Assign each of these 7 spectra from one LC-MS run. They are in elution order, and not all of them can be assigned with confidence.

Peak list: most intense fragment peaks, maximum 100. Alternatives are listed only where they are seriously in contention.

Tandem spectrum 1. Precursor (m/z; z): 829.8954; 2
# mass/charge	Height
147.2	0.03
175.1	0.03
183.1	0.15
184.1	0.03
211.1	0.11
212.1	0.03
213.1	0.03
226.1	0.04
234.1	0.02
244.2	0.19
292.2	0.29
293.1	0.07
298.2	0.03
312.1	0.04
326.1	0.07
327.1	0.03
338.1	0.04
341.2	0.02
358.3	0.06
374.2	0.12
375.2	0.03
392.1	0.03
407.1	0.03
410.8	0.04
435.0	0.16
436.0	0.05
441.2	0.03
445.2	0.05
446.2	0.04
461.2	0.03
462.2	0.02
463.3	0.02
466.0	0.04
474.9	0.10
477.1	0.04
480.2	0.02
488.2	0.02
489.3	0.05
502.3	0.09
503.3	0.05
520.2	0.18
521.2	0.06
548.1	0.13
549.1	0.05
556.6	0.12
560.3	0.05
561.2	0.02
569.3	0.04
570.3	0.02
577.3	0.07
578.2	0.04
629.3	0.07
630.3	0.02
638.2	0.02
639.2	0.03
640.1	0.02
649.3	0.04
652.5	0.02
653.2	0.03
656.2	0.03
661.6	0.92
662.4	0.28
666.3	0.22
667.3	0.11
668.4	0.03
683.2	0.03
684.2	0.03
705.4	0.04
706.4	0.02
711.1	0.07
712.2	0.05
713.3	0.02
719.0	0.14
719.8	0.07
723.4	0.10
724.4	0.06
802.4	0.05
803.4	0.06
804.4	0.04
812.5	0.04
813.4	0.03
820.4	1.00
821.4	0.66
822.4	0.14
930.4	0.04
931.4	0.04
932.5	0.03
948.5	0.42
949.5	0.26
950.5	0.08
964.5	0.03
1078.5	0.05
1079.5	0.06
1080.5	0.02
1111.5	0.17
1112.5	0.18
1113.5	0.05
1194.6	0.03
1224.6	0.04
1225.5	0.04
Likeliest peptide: AC[+47.9847]DPIYKPGPPNNPK
Assignment confidence: 85%
Not ruled out: anything else 15%
Precursor error: -0.5 ppm | Backbone bonds with an ion: 12 of 14 | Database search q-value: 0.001 | Species: Homo sapiens | Order not fixed by the main ion series: A1-C2, P11-N12
Peak labels:
147.2,y1
244.2,y2
358.3,y3
569.3,y5
666.3,y6
723.4,y7
820.4,y8
948.5,y9
474.9,y9++
1111.5,y10
556.6,y10++
1224.6,y11
661.6,y12++
719.0,y13++
338.1,b3
435.0,b4
548.1,b5
226.1,y2-H2O
341.2,y3-NH3
649.3,y6-NH3
705.4,y7-H2O
802.4,y8-H2O
803.4,y8-NH3
931.4,y9-NH3
407.1,a4
520.2,a5
683.2,a6
436.0,b4 isotope
549.1,b5 isotope
667.3,y6 isotope
724.4,y7 isotope
804.4,y8-NH3 isotope
932.5,y9-NH3 isotope
949.5,y9 isotope

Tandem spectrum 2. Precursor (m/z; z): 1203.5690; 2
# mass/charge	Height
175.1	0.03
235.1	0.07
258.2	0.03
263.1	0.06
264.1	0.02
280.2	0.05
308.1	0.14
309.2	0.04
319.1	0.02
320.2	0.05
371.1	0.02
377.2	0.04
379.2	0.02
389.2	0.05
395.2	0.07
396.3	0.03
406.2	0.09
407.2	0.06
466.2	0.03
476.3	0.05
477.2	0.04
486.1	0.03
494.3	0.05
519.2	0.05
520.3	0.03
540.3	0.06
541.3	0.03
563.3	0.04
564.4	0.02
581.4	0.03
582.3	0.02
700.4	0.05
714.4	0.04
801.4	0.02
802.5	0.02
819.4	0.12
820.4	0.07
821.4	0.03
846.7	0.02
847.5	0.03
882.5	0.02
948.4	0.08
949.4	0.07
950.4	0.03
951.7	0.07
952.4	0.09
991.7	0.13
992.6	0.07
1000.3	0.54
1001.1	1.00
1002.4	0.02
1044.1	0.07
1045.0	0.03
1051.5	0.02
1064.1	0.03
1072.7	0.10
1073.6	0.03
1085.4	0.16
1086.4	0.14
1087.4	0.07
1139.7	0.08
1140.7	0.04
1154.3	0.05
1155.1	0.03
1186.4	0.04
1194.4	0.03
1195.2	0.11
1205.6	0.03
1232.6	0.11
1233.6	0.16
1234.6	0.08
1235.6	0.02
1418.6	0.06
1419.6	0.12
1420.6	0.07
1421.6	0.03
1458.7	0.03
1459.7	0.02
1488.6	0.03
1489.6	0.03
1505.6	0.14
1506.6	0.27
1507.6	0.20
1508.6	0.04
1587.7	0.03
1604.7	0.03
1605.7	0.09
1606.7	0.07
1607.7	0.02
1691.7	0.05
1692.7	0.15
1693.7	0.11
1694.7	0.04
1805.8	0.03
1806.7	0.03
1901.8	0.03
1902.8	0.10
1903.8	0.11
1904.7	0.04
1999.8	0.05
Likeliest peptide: VYGSPPISVSWFHEGN[+0.9840]EISSGR
Assignment confidence: 50%
Not ruled out: anything else 50%
Peak labels:
175.1,y1
319.1,y3
406.2,y4
519.2,y5
949.4,y9
1086.4,y10
1233.6,y11
1419.6,y12
1506.6,y13
1605.7,y14
1692.7,y15
1805.8,y16
1902.8,y17
952.4,y17++
1999.8,y18
1000.3,y18++
1044.1,y19++
1072.7,y20++
263.1,b2
320.2,b3
714.4,b7
801.4,b8
1001.1,b18++
1488.6,y13-H2O
1489.6,y13-NH3
1587.7,y14-H2O
486.1,b5-H2O
882.5,b9-H2O
235.1,a2
379.2,a4
476.3,a5
950.4,y9 isotope
1087.4,y10 isotope
1234.6,y11 isotope
1420.6,y12 isotope
1507.6,y13 isotope
1606.7,y14 isotope
1693.7,y15 isotope
1806.7,y16 isotope
1903.8,y17 isotope

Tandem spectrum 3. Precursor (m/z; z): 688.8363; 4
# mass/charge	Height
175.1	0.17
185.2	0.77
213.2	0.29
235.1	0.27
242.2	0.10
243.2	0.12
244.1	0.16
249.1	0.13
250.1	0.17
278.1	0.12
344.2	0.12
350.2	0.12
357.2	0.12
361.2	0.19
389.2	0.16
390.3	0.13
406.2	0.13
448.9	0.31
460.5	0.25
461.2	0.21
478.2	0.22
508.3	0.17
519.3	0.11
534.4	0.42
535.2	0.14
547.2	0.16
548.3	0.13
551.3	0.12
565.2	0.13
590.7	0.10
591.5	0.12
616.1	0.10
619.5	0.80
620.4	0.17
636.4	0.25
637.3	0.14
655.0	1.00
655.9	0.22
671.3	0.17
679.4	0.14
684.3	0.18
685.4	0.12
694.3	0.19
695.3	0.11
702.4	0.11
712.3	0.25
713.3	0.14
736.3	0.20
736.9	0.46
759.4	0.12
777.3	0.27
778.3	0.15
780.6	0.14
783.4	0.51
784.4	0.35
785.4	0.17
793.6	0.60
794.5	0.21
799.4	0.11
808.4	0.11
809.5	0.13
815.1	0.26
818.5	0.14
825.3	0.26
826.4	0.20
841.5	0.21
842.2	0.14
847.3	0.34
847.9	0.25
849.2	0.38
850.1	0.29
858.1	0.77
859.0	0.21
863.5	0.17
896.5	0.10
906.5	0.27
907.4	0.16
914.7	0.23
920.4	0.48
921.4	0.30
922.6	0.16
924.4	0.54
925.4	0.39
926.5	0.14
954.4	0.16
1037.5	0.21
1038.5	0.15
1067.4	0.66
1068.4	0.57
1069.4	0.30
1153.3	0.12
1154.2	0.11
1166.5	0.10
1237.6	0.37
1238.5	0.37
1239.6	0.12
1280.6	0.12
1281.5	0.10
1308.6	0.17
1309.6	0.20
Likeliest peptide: VIPHDQSFIEN[+0.9840]YAGIFHFQFWR
Assignment confidence: 50%
Not ruled out: VIPHDQSFIENYAGIFHFQFWR at M+1 20%; VIPHDQSFIENYAGIFHFQ[+0.9840]FWR 15%
Species: Homo sapiens
Peak labels for the leading candidate:
175.1,y1
361.2,y2
508.3,y3
636.4,y4
783.4,y5
920.4,y6
1067.4,y7
534.4,y7++
1237.6,y9
619.5,y9++
1308.6,y10
655.0,y10++
736.3,y11++
793.6,y12++
858.1,y13++
213.2,b2
777.3,b7
389.2,b7++
924.4,b8
1037.5,b9
519.3,b9++
1166.5,b10
344.2,y2-NH3
759.4,b7-H2O
185.2,a2
637.3,y4 isotope
778.3,b7 isotope
921.4,y6 isotope
925.4,b8 isotope
1038.5,b9 isotope
1068.4,y7 isotope

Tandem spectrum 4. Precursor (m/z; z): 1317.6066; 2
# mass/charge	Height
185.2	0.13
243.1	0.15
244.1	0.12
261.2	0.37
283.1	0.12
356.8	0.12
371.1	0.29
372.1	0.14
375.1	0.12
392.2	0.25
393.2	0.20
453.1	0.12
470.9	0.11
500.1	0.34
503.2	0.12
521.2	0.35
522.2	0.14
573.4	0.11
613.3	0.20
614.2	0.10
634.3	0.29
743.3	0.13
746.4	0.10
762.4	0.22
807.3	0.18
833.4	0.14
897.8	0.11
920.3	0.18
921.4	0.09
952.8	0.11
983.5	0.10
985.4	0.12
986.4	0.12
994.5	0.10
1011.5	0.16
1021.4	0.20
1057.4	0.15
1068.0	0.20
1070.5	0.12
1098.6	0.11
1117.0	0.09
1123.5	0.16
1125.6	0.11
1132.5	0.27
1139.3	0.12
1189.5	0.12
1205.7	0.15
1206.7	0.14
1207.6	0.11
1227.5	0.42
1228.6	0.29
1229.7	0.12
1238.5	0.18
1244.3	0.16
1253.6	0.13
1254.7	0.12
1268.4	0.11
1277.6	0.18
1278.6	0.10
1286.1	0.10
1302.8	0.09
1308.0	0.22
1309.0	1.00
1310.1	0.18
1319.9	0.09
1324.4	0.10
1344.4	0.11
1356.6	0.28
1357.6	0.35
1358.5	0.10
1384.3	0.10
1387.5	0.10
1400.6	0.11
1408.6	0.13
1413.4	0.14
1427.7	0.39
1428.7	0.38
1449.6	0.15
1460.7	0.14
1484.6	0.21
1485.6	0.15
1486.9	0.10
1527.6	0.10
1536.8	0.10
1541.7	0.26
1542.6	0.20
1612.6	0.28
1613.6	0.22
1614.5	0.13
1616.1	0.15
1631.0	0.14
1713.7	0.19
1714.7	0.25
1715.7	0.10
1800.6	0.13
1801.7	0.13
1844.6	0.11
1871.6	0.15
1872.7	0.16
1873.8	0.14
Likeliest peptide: ELEELSERLEEAGGASAGQR[+0.9840]EGC[+57.0215]R
Assignment confidence: 85%
Not ruled out: anything else 15%
Precursor error: -0.0 ppm | Backbone bonds with an ion: 6 of 23 | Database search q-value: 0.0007 | Species: Homo sapiens | Order not fixed by the main ion series: E1-L2, E3-E10, A12-A15, S16-R20, G22-R24
Peak labels:
392.2,y3
521.2,y4
1021.4,y9
1277.6,y13
243.1,b2
1228.6,b10
1357.6,b11
375.1,y3-NH3
503.2,y4-H2O
1189.5,y12-NH3
1309.0,parent-H2O++
522.2,y4 isotope
1229.7,b10 isotope
1278.6,y13 isotope
1358.5,b11 isotope

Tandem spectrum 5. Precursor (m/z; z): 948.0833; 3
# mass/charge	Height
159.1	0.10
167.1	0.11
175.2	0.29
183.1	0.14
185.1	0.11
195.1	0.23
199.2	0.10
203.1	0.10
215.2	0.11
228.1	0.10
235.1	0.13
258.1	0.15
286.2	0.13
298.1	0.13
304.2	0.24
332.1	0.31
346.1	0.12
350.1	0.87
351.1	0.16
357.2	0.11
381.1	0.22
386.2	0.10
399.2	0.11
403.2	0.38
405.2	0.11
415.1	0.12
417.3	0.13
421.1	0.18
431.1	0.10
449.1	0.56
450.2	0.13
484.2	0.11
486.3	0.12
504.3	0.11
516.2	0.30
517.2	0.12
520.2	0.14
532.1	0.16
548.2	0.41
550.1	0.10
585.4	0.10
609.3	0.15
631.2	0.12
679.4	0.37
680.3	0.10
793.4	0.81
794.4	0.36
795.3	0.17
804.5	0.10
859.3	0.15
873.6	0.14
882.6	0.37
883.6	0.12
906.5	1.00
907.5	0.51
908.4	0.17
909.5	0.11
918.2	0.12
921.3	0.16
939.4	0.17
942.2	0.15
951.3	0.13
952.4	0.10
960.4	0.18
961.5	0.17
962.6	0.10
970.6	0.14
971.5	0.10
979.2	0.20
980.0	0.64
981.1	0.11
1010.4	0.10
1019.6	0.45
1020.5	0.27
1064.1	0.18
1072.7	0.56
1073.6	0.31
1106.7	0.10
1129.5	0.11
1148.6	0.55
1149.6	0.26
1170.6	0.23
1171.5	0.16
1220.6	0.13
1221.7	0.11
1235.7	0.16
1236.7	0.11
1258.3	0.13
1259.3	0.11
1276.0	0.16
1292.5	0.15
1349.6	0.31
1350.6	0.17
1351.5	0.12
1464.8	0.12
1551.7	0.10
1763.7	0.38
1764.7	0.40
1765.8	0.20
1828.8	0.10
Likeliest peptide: DSM[+15.9949]VVC[+47.9847]WGHPDSDGGSEIINYIVER
Assignment confidence: 90%
Precursor error: +2.1 ppm | Backbone bonds with an ion: 20 of 24 | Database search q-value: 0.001 | Species: Homo sapiens | Order not fixed by the main ion series: D1-S2, W7-H9, P10-D11
Peak labels:
175.2,y1
304.2,y2
403.2,y3
516.2,y4
679.4,y5
793.4,y6
906.5,y7
1019.6,y8
1148.6,y9
1235.7,y10
1292.5,y11
1349.6,y12
1464.8,y13
1551.7,y14
1763.7,y16
882.6,y16++
1072.7,y19++
203.1,b2
350.1,b3
449.1,b4
548.2,b5
804.5,b15++
1220.6,b22++
286.2,y2-H2O
386.2,y3-NH3
185.1,b2-H2O
332.1,b3-H2O
431.1,b4-H2O
421.1,a4
520.2,a5
159.1,immonium W
351.1,b3 isotope
450.2,b4 isotope
517.2,y4 isotope
680.3,y5 isotope
794.4,y6 isotope
907.5,y7 isotope
1020.5,y8 isotope
1149.6,y9 isotope
1236.7,y10 isotope
1350.6,y12 isotope
1764.7,y16 isotope

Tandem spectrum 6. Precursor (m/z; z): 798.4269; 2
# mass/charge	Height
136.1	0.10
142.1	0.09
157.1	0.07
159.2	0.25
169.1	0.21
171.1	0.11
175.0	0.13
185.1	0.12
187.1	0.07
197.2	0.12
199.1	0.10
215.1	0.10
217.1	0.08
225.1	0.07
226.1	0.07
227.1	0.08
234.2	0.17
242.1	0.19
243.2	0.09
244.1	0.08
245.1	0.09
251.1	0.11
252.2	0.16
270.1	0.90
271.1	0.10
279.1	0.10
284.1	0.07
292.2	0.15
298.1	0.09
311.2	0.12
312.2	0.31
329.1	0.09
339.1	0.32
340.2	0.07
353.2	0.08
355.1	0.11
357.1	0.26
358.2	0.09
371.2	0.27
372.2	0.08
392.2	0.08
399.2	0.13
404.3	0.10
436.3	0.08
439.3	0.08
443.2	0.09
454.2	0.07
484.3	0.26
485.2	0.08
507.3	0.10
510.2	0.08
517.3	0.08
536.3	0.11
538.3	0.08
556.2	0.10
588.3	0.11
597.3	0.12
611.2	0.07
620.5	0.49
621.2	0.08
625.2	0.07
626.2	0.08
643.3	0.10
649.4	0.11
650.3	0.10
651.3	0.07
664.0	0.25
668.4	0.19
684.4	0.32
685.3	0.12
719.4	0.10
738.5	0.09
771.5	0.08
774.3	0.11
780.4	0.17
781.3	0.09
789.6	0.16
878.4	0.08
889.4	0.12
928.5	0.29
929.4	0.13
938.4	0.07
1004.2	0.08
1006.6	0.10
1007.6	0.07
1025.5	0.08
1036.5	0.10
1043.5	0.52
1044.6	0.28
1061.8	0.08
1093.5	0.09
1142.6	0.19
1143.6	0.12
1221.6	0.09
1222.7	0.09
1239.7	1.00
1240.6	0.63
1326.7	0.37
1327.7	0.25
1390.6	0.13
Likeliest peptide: [+27.9949]-IQSPVDMLSILHSK
Assignment confidence: 80%
Not ruled out: anything else 20%
Peak labels:
234.2,y2
371.2,y3
484.3,y4
597.3,y5
684.4,y6
399.2,y7++
928.5,y8
1043.5,y9
1142.6,y10
1239.7,y11
620.5,y11++
1326.7,y12
664.0,y12++
142.1,b1
270.1,b2
357.1,b3
454.2,b4
668.4,b6
217.1,y2-NH3
353.2,y3-H2O
780.4,y7-NH3
1025.5,y9-H2O
1221.6,y11-H2O
611.2,y11-H2O++
252.2,b2-H2O
339.1,b3-H2O
436.3,b4-H2O
536.3,b5-NH3
242.1,a2
329.1,a3
789.6,parent-H2O++
358.2,b3 isotope
372.2,y3 isotope
485.2,y4 isotope
685.3,y6 isotope
929.4,y8 isotope
1044.6,y9 isotope
1143.6,y10 isotope
1240.6,y11 isotope
1327.7,y12 isotope

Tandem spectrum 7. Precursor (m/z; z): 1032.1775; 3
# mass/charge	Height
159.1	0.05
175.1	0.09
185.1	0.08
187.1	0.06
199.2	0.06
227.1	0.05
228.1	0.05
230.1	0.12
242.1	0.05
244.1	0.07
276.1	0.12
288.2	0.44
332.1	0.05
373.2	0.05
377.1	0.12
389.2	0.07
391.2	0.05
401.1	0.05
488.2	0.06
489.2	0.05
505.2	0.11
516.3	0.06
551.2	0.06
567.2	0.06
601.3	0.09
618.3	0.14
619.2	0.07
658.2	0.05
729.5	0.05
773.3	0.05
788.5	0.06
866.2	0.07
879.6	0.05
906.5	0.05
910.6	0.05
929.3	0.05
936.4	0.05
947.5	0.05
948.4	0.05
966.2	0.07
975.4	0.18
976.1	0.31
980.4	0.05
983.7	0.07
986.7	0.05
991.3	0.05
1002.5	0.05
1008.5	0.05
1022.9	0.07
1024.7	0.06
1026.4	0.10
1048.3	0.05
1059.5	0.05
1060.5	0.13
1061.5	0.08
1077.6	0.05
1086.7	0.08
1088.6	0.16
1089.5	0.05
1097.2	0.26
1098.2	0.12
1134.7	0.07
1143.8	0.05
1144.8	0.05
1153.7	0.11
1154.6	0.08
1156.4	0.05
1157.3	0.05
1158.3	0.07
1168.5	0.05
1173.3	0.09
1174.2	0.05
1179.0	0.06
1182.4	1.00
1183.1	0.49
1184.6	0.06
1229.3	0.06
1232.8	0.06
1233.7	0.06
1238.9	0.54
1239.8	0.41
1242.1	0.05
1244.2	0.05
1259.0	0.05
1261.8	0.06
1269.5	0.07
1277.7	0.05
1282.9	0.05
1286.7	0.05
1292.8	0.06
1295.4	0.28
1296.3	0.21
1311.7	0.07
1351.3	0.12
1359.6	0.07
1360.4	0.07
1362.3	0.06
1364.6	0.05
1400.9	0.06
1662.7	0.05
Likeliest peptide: NDFQLIGIQDGYLSLLQ[+0.9840]DSGEVREDLR
Assignment confidence: 40%
Not ruled out: NDFQLIGIQDGYLSLLQDSGEVREDLR at M+1 20%; NDFQLIGIQ[+0.9840]DGYLSLLQDSGEVREDLR 20%; anything else 20%
Species: Homo sapiens
Peak labels for the leading candidate:
175.1,y1
288.2,y2
1060.5,y9
947.5,y16++
976.1,y17++
1182.4,y21++
1238.9,y22++
1295.4,y23++
230.1,b2
377.1,b3
505.2,b4
618.3,b5
788.5,b7
1364.6,b12
1088.6,y19-H2O++
488.2,b4-NH3
1184.6,b11-NH3
601.3,b5-NH3 or b11++
1026.4,parent-H2O+++
619.2,b5 isotope

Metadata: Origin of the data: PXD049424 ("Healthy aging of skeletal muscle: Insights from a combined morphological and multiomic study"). The origin of the sample is Homo sapiens. Conditions of this sample: material: skeletal muscle biopsy; clinical group: healthy (no neuromuscular disorder); extract: whole tissue protein lysate, tryptic digest. Cleavage enzyme: trypsin. Fragmentation: HCD; instrument: Orbitrap Fusion Lumos. Fragment m/z values are accurate only to about 0.5.